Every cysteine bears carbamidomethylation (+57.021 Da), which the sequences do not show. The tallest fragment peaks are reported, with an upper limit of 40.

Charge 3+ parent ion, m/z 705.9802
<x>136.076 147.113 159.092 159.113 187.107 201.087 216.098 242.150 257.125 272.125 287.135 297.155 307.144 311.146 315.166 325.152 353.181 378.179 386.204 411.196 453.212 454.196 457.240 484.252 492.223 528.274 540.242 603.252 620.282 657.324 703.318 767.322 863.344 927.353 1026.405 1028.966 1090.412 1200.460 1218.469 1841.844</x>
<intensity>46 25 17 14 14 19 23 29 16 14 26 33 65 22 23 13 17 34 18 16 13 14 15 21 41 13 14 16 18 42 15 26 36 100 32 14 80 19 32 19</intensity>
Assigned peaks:
* 147.113 = y1
* 307.144 = y2
* 378.179 = y3
* 492.223 = y4
* 620.282 = y5
* 767.322 = y6
* 927.353 = y7
* 1090.412 = y8
* 1218.469 = y9
* 187.107 = b2
* 315.166 = b3
* 386.204 = b4
* 457.240 = b5
* 528.274 = b6
* 657.324 = b7
* 603.252 = y5-NH3
* 703.318 = y6-CH4SO
* 863.344 = y7-CH4SO
* 297.155 = b3-H2O
* 159.113 = a2
* 201.087 = internal AE
* 216.098 = internal SQ
* 242.150 = internal LQ
* 257.125 = internal QQ
* 272.125 = internal AAE
* 287.135 = internal SQA
* 136.076 = Y immonium
Proposed peptide: VSQAAAELQQYCM(ox)QNACK - firm
PTMs: oxidation on M13
Share of listed intensity explained: 78%
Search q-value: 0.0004
Protein match: Guanine nucleotide-binding protein G(I)/G(S)/G(O) subunit gamma-10 (GNG10, P50151)
Position in protein: 28-45
Precursor neutral mass: 2114.919 Da
Order not fixed by the main ion series: V1-S2, L8-Q9

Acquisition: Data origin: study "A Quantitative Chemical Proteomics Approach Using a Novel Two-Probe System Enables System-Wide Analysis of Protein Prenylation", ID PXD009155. Species listed for the study: Homo sapiens and Mus musculus. Digested with trypsin. Acquisition instrument: Q Exactive.